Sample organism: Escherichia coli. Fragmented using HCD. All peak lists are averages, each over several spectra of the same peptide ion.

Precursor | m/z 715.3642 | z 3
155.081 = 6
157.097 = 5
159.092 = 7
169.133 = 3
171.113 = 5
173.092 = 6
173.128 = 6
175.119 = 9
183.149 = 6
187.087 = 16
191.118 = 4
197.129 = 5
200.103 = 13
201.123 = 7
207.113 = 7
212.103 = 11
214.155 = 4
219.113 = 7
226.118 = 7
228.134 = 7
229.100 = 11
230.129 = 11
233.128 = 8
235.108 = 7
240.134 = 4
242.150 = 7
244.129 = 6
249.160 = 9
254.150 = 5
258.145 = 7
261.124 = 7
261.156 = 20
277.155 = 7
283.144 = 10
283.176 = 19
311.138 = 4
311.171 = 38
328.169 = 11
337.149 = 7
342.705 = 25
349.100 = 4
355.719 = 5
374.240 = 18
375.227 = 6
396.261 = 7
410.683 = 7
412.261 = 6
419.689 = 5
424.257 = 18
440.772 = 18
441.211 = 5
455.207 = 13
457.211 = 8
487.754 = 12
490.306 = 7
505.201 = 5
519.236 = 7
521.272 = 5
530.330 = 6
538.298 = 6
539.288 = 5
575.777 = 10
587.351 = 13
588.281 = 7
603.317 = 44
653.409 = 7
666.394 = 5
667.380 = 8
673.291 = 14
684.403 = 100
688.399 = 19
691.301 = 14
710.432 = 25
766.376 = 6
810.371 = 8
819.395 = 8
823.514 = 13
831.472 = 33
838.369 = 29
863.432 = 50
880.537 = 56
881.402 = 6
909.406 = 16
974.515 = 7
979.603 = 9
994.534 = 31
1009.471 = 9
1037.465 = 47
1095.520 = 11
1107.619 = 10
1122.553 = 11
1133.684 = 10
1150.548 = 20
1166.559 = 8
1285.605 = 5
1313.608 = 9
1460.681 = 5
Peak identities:
y7	684.403
b9	1037.465
internal PGGV	311.171
y8	831.472
y9	994.534
b7	838.369
y7(2+)	342.705
y2	261.156
b10	1150.548
y3	374.240
internal PGGVI	424.257
b8	909.406
b6	691.301
b6-H2O	673.291
b8(2+)	455.207
y6	587.351
a10	1122.553
internal PGG	212.103
b10(2+)	575.777
y10	1107.619
b11	1313.608
a9	1009.471
y7-NH3	667.380
a7	810.371
b6-H2O(2+)	337.149
b7-H2O(2+)	410.683
b9(2+)	519.236
internal PGGVIN	538.298
y2-NH3	244.129
a8	881.402
y5	530.330
a11	1285.605
b12	1460.681
b7(2+)	419.689
b4	505.201
internal LYFP	521.272
internal MGC[+57.0215]	349.100
Putative peptide: RMGC[+57.0215]VSFAQLYFPGGVINK (very high, 99%)
PTMs: carbamidomethylation on C4; Calculated mass: 2143.0707 Da; Organism: Escherichia coli; Order not shown by the fragments: R1-C4, V5-S6, G15-V16, N18-K19